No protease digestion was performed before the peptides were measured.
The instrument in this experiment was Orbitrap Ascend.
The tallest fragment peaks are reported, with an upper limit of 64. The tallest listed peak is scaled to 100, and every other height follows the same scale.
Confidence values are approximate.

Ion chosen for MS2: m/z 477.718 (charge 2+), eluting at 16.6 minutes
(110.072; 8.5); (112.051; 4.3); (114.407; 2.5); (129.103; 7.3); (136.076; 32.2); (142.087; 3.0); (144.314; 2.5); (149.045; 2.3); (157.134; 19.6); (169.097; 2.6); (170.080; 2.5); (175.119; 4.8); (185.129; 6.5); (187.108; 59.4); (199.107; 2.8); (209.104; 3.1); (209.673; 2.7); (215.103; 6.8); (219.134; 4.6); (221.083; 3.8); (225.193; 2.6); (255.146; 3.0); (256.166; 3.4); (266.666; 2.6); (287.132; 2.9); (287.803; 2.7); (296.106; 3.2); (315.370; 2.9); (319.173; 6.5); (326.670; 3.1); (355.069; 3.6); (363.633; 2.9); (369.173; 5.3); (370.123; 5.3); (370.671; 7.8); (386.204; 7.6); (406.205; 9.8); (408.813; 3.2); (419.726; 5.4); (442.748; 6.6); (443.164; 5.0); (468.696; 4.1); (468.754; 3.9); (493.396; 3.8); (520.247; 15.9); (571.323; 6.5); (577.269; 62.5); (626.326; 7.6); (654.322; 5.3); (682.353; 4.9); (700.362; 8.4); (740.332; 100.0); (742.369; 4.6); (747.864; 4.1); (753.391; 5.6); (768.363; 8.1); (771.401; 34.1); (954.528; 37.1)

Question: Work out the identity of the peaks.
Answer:
175.119  y1 +R
319.173  y3 +SG
406.205  y4 +S
520.247  y5 +N
577.269  y6 +G
740.332  y7 +Y
370.671  y7++
215.103  b2 +DV
187.108  a2
136.076  imm. Y

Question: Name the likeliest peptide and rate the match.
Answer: DVYGNSSGR
How sure: 99%

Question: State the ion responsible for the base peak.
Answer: The ion y7 accounts for m/z 740.332: the last 7 residues (YGNSSGR), charge 1+.

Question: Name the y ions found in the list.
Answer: y1, y3, y4, y5, y6 and y7.

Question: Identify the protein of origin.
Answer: Putative protein SNX29P2 (SNX29P2, Q8IUI4), residues 203 to 211 (shared; other genes: 1).